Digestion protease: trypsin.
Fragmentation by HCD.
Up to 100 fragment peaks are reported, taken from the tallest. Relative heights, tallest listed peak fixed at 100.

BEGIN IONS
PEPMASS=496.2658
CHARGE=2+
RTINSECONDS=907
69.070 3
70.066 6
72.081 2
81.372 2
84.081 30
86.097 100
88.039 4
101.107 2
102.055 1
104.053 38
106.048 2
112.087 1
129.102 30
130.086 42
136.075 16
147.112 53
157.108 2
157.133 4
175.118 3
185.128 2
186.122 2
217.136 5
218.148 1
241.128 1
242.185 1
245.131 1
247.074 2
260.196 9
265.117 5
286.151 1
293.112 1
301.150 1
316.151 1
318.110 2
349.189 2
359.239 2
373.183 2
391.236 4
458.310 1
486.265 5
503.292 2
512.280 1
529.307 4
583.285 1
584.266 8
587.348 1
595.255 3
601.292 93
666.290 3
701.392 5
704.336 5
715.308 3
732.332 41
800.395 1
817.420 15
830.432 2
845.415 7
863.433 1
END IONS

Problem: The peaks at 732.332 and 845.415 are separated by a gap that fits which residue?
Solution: The gap amounts to 113.083; the matching residue is leucine or isoleucine (L/I) at residue mass 113.084.

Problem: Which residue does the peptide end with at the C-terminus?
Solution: The residue is lysine (K).

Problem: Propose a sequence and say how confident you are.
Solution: RESLDMIK
Conf.: very strong
Alternative assignments: none

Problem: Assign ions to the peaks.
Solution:
  84.081 immonium K-NH3
  86.097 immonium L/I
  88.039 immonium D
  101.107 immonium K
  102.055 immonium E
  104.053 immonium M
  112.087 immonium R-NH3
  129.102 y(1)-H2O
  130.086 y(1)-NH3
  147.112 y(1)
  217.136 internal MI-CO
  242.185 y(2)-H2O
  245.131 internal MI
  247.074 internal DM
  260.196 y(2)
  286.151 b(2)
  301.150 b(5)(2+)
  316.151 internal SLD
  373.183 b(3)
  391.236 y(3)
  486.265 b(4)
  583.285 b(5)-H2O
  584.266 b(5)-NH3
  601.292 b(5)
  704.336 a(6)
  715.308 b(6)-NH3
  732.332 b(6)
  817.420 a(7)
  845.415 b(7)

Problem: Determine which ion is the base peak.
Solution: The peak at m/z 86.097 is assigned to immonium L/I, which represents the immonium ion of leucine or isoleucine.